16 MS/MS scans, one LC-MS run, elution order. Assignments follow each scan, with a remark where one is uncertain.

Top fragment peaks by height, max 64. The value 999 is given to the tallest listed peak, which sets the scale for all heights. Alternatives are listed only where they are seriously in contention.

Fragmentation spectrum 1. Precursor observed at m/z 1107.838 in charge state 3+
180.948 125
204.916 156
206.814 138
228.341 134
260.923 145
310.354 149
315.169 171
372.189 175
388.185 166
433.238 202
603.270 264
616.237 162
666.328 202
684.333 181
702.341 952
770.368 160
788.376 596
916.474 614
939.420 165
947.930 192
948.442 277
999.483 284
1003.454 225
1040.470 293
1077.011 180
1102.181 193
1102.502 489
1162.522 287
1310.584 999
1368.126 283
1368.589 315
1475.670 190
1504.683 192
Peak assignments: 433.238 (y4) | 788.376 (y7 +PEE) | 916.474 (y8 +K) | 770.368 (y14++) | 947.930 (y17++ +PEE) | 1310.584 (y25++) | 1368.126 (y26++ +D) | 1475.670 (y28++ +SK) | 315.169 (b3 +VSQ) | 372.189 (b4 +G) | 702.341 (b7 +SKD) | 999.483 (b10 +PAE) | 939.420 (y17-NH3++) | 1003.454 (y18-NH3++) | 684.333 (b7-H2O) | 1102.181 (parent-NH3+++) | 388.185 (internal GSKD)
Candidate: VSQGSKDPAEGDGAQPEETPRDGD[-18.0106]KPEETQGK
Confidence: 0.15
Alternative assignments: VSQGSKDPAEGDGAQPEETPRD[-18.0106]GDKPEETQGK - 0.15; VSQGSKDPAEGDGAQPEET[-18.0106]PRDGDKPEETQGK - 0.05; another sequence or form - 0.65

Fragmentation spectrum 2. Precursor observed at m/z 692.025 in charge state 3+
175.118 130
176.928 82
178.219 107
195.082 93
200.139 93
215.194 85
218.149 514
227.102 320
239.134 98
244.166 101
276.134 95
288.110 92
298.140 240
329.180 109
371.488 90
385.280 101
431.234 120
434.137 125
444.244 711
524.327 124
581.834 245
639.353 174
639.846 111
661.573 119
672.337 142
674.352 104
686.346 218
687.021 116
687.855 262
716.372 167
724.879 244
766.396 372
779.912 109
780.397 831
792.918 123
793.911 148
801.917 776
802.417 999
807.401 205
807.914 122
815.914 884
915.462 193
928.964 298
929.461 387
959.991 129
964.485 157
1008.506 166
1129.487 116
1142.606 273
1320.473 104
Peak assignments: 218.149 (y2 +AK) | 444.244 (y4 +PE) | 524.327 (b9++) | 581.834 (b10++ +D) | 639.353 (b11++ +D) | 687.855 (b12++ +D[-18.0106]) | 716.372 (b13++ +G) | 780.397 (b14++ +Q) | 815.914 (b15++ +A) | 928.964 (b17++ +PE) | 964.485 (b18++ +A) | 200.139 (y2-H2O) | 329.180 (y3-H2O) | 175.118 (b3-H2O++) | 807.401 (b15-NH3++) | 686.346 (parent-NH3+++) | 227.102 (internal PE) | 298.140 (internal APE) | 929.461 (b17++ iso1)
Candidate: RPLRPQVVTDDD[-18.0106]GQAPEAK
Confidence: 0.80
Alternative assignments: RPLRPQVVTDD[-18.0106]DGQAPEAK - 0.05

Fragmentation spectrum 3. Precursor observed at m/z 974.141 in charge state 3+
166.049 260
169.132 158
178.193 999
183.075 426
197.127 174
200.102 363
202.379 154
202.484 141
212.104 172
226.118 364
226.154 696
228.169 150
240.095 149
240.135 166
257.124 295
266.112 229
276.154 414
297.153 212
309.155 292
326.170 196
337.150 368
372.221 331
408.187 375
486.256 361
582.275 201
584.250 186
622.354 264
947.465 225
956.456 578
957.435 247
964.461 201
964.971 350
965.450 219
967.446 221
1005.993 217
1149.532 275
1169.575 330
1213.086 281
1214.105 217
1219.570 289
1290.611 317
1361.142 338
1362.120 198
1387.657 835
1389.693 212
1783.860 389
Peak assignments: 276.154 (y2 +KE) | 947.465 (y8) | 1219.570 (y11 +ANS) | 1290.611 (y12 +A) | 1387.657 (y13 +P) | 1783.860 (y17) | 1169.575 (y22++) | 1213.086 (y23++ +S) | 1361.142 (y27++) | 200.102 (b2 +AQ) | 257.124 (b3 +G) | 486.256 (y4-H2O) | 183.075 (b2-NH3) | 240.095 (b3-NH3) | 337.150 (b4-NH3) | 408.187 (b5-NH3) | 169.132 (internal PV-CO) | 197.127 (internal PV) | 226.118 (internal GPA) | 226.154 (internal PK) | 228.169 (internal VK) | 240.135 (internal PAA) | 297.153 (internal GPAA) | 326.170 (internal PVE) | 622.354 (internal PKPVEA)
Candidate: AQGPAASAEEPKPVEAPAANSDQTVT[+27.9949]VKE
Confidence: 0.20
Alternative assignments: AQGPAASAEEPKPVEAPAANSDQT[+27.9949]VTVKE - 0.15; another sequence or form - 0.65

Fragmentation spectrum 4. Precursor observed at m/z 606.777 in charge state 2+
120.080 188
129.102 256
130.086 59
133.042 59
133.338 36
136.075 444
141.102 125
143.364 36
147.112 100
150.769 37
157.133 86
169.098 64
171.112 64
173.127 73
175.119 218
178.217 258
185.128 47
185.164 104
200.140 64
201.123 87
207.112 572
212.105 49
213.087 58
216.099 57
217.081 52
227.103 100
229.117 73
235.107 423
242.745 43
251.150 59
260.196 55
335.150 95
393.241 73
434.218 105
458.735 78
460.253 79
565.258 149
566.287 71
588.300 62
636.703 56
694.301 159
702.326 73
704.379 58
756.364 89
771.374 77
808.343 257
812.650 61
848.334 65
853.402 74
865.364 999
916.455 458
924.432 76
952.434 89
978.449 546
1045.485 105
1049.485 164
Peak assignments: 175.119 (y1 +R) | 335.150 (y2 +C[+57.0215]) | 434.218 (y3 +V) | 565.258 (y4 +M) | 694.301 (y5 +E) | 808.343 (y6 +N) | 865.364 (y7 +G) | 978.449 (y8 +L) | 1049.485 (y9 +A) | 235.107 (b2 +YA) | 848.334 (y7-NH3) | 207.112 (a2) | 157.133 (internal AL-CO) | 171.112 (internal LG) | 185.128 (internal AL) | 133.042 (immonium C(cam)) | 136.075 (immonium Y)
Candidate: YALGNEMVC[+57.0215]R
Confidence: 0.99

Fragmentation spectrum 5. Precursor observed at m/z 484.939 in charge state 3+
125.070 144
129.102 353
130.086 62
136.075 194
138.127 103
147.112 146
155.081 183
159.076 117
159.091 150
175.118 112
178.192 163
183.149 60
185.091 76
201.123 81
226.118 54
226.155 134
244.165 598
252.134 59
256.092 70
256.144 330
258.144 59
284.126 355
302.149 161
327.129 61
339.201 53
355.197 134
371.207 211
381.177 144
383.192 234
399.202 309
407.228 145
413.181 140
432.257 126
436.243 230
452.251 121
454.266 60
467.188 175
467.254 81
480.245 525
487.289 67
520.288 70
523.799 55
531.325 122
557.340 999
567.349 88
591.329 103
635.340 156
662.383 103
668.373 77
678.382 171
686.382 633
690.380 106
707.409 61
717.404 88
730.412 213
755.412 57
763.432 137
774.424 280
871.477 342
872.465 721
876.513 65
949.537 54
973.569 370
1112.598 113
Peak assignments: 147.112 (y1 +K) | 244.165 (y2 +P) | 407.228 (y3 +Y) | 635.340 (y5 +DI) | 763.432 (y6 +K) | 876.513 (y7 +L) | 973.569 (y8 +P) | 487.289 (y8++) | 678.382 (y12++) | 252.134 (b3 +PPG) | 381.177 (b4 +E) | 480.245 (b5 +V) | 690.380 (b7 +PL) | 467.254 (b9++ +KD) | 523.799 (b10++ +I) | 129.102 (y1-H2O) | 130.086 (y1-NH3) | 226.155 (y2-H2O) | 452.251 (a5) | 662.383 (a7) | 383.192 (internal PGEV) | 454.266 (internal PLKD) | 567.349 (internal PLKDI) | 730.412 (internal PLKDIY) | 136.075 (immonium Y)
Candidate: PPGEVPLKDIYPK
Confidence: 0.99

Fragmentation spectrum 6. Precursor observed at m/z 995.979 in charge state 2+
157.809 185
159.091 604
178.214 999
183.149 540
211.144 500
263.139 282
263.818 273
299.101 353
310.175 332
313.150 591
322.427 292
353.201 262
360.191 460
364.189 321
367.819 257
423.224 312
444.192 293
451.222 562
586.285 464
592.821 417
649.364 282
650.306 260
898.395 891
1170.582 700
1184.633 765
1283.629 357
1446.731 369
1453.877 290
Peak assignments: 423.224 (y3 +FEK) | 586.285 (y4 +Y) | 1170.582 (y10) | 1446.731 (y12 +YI) | 313.150 (b3 +PTN) | 444.192 (b4 +M)
Candidate: PTNMTYITNQAAVYFEK
Confidence: 0.90

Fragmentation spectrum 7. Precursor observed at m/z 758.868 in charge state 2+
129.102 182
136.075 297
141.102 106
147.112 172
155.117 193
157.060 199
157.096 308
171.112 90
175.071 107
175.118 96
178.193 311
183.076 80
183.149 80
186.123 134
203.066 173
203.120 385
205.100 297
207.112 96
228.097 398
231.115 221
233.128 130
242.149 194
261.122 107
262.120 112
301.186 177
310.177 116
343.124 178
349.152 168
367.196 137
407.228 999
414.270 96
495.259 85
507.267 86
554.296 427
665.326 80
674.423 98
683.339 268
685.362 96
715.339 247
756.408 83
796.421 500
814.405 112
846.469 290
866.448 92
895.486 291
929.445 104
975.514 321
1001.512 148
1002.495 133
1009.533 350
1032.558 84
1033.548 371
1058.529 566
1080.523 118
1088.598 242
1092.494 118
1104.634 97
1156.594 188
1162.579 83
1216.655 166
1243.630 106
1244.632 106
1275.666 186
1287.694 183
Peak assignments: 147.112 (y1 +K) | 310.177 (y2 +Y) | 407.228 (y3 +P) | 554.296 (y4 +F) | 683.339 (y5 +E) | 796.421 (y6 +I) | 895.486 (y7 +V) | 1009.533 (y8 +N) | 1156.594 (y9 +F) | 175.071 (b2 +SS) | 129.102 (y1-H2O) | 665.326 (y5-H2O) | 157.060 (b2-H2O) | 228.097 (b3-H2O) | 343.124 (b4-H2O) | 1092.494 (b10-H2O) | 136.075 (immonium Y)
Candidate: SSAS[+27.9949]FNVIEFPYK
Confidence: 0.80
Alternative assignments: another sequence or form - 0.20

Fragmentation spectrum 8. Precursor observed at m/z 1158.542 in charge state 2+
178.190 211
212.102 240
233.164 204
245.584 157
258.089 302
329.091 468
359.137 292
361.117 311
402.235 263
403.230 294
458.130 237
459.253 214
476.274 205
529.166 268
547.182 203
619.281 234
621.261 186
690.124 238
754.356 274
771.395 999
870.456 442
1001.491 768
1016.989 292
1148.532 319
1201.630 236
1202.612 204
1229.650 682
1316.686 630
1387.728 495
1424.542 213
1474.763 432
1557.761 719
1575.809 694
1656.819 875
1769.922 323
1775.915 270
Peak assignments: 403.230 (y3 +EVR) | 771.395 (y7) | 870.456 (y8 +V) | 1001.491 (y9 +M) | 1201.630 (y11 +SL) | 1557.761 (y15) | 1656.819 (y16 +V) | 1769.922 (y17 +I) | 547.182 (b5) | 329.091 (b3-H2O) | 458.130 (b4-H2O) | 529.166 (b5-H2O) | 361.117 (internal C[+57.0215]EA)
Candidate: EGC[+57.0215]EAIVD[-18.0106]TGTSLMVGPVDEVR
Confidence: 0.20
Alternative assignments: EGC[+57.0215]EAIVDTGT[-18.0106]SLMVGPVDEVR - 0.10; EGC[+57.0215]EAIVDT[-18.0106]GTSLMVGPVDEVR - 0.10; another sequence or form - 0.60

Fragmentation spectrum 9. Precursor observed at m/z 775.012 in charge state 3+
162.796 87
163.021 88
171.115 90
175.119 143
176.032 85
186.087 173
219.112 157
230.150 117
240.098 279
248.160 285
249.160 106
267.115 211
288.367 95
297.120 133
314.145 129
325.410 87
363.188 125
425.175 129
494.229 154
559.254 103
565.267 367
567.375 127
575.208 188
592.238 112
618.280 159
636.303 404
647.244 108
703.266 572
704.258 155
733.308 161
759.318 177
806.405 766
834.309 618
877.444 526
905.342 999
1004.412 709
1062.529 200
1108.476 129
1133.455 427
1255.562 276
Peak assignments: 248.160 (y2 +TK) | 363.188 (y3 +D) | 494.229 (y4 +M) | 565.267 (y5 +A) | 636.303 (y6 +A) | 806.405 (y8 +GL) | 877.444 (y9 +A) | 1062.529 (y11 +GQ) | 575.208 (b4) | 703.266 (b5 +Q) | 834.309 (b6 +M) | 905.342 (b7 +A) | 1004.412 (b8 +V) | 1133.455 (b9 +E) | 759.318 (b13++) | 230.150 (y2-H2O) | 186.087 (internal QG) | 314.145 (internal QGQ)
Candidate: C[+39.9949]FFHQMAVEQGQAGLAAMDTK
Confidence: 0.70
Alternative assignments: another sequence or form - 0.30

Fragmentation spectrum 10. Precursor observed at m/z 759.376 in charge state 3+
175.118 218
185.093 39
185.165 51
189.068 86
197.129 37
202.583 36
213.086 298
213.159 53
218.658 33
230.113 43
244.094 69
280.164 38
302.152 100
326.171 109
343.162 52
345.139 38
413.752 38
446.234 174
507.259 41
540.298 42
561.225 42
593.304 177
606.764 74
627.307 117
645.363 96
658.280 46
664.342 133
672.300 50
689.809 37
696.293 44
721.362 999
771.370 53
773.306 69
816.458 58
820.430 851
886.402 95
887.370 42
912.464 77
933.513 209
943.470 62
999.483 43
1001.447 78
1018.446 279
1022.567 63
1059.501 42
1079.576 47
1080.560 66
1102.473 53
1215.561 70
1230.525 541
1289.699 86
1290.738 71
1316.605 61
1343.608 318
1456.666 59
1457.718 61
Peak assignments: 175.118 (y1 +R) | 446.234 (y4 +GVD) | 593.304 (y5 +F) | 664.342 (y6 +A) | 721.362 (y7 +G) | 820.430 (y8 +V) | 933.513 (y9 +I) | 230.113 (b3 +GAT) | 345.139 (b4 +D) | 1018.446 (b10) | 1230.525 (b12 +PD) | 1343.608 (b13 +L) | 606.764 (b12-H2O++) | 185.093 (internal PD-CO) | 185.165 (internal IV-CO) | 213.086 (internal PD) | 213.159 (internal IV) | 326.171 (internal PDL)
Candidate: GATDIDKN[-17.0265]GYPDLIVGAFGVDR
Confidence: 0.70
Alternative assignments: another sequence or form - 0.30

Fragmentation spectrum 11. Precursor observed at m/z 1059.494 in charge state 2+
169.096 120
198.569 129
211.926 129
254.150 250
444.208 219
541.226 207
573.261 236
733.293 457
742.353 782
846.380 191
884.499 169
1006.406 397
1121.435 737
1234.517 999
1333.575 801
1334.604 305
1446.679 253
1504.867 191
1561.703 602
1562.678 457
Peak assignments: 573.261 (y6) | 733.293 (y7 +C[+57.0215]) | 846.380 (y8 +L) | 1006.406 (y9 +C[+57.0215]) | 1121.435 (y10 +D) | 1234.517 (y11 +L) | 1333.575 (y12 +V) | 1446.679 (y13 +I) | 1561.703 (y14 +D) | 254.150 (b3-H2O)
Candidate: ISAEGVDIVLDC[+57.0215]LC[+57.0215]GD[-18.0106]NTGK
Confidence: 0.30
Alternative assignments: ISAEGVDIVLDC[+57.0215]LC[+57.0215]GDNT[-18.0106]GK - 0.10; another sequence or form - 0.60

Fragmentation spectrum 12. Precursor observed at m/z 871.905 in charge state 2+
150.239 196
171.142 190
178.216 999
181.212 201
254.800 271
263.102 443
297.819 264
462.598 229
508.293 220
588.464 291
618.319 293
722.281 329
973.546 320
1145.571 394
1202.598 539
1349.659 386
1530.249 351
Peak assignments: 618.319 (y5) | 973.546 (y8 +ELL) | 1145.571 (y10 +DG) | 1202.598 (y11 +G) | 1349.659 (y12 +F) | 263.102 (b2 +FD)
Candidate: FDMFGDGELLTQVS[+27.9949]R
Confidence: 0.25
Alternative assignments: FDMFGDGELLT[+27.9949]QVSR - 0.10; another sequence or form - 0.65

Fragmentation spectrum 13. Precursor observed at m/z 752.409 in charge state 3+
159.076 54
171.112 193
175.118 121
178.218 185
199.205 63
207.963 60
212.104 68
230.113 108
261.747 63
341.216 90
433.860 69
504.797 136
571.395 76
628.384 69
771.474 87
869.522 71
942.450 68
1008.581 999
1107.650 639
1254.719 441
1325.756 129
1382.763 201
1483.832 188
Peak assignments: 175.118 (y1 +R) | 571.395 (y5) | 771.474 (y7 +AE) | 1008.581 (y10 +GT[-18.0106]P) | 504.797 (y10++) | 1107.650 (y11 +V) | 1254.719 (y12 +F) | 1325.756 (y13 +A) | 1382.763 (y14 +G) | 1483.832 (y15 +T) | 171.112 (b2 +AV) | 341.216 (b4 +IG) | 159.076 (internal TG) | 212.104 (internal TAG-H2O) | 230.113 (internal TAG)
Candidate: AVIGMTAGATGAFVGT[-18.0106]PAEVALIR
Confidence: 0.35
Alternative assignments: another sequence or form - 0.65

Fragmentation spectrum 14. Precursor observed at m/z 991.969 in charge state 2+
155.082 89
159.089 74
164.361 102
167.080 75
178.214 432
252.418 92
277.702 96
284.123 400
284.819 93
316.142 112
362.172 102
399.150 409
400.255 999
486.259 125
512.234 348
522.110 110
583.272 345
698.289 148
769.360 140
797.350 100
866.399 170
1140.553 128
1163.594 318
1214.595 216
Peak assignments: 400.255 (y4) | 1214.595 (y12) | 399.150 (b4) | 512.234 (b5 +L) | 583.272 (b6 +A) | 155.082 (internal PG) | 284.123 (internal PGE) | 159.089 (immonium W)
Candidate: [+27.9949]-SPGELAWDAAEEAEVPGVK
Confidence: 0.35
Alternative assignments: S[+27.9949]PGELAWDAAEEAEVPGVK - 0.05; another sequence or form - 0.60

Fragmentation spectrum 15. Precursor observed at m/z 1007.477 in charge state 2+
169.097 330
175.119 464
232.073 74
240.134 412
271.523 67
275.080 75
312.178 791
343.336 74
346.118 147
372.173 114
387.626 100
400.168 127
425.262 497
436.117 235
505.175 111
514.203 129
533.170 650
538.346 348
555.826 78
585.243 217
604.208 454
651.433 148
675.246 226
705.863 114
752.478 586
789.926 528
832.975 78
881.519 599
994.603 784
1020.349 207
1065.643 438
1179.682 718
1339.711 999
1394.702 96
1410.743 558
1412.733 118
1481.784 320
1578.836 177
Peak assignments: 175.119 (y1 +R) | 312.178 (y2 +H) | 425.262 (y3 +I) | 538.346 (y4 +L) | 651.433 (y5 +L) | 752.478 (y6 +T) | 881.519 (y7 +E) | 994.603 (y8 +L) | 1065.643 (y9 +A) | 1179.682 (y10 +N) | 1339.711 (y11 +C[+57.0215]) | 1410.743 (y12 +A) | 1481.784 (y13 +A) | 1578.836 (y14 +P) | 789.926 (y14++) | 436.117 (b3 +C[+39.9949]EY) | 533.170 (b4 +P) | 604.208 (b5 +A) | 675.246 (b6 +A) | 1020.349 (b9 +C[+57.0215]NA) | 505.175 (a4) | 169.097 (internal PA) | 232.073 (internal AC[+57.0215]) | 240.134 (internal PAA) | 275.080 (internal C[+57.0215]N) | 346.118 (internal AC[+57.0215]N) | 585.243 (internal PAAC[+57.0215]NA)
Candidate: C[+39.9949]EYPAAC[+57.0215]NALETLLIHR
Confidence: 0.70
Alternative assignments: another sequence or form - 0.30

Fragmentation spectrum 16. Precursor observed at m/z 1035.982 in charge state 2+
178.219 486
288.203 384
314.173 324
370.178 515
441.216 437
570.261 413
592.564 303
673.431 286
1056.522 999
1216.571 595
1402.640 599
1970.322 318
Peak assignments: 288.203 (y2 +LR) | 1056.522 (y9) | 1216.571 (y10 +C[+57.0215]) | 1402.640 (y11 +W) | 370.178 (b3 +C[+39.9949]LI) | 441.216 (b4 +A) | 570.261 (b5 +E) | 314.173 (internal IAE)
Candidate: C[+39.9949]LIAEVWC[+57.0215]PEADLQDLR
Confidence: 0.40
Alternative assignments: another sequence or form - 0.60

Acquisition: Species sampled: Homo sapiens. Experimental condition: material: retinal pigment epithelium, organelle-enriched fraction; clinical group: early AMD (Minnesota Grading System stage 2). Proteolysis was carried out with trypsin. Spectra from Orbitrap Fusion Lumos.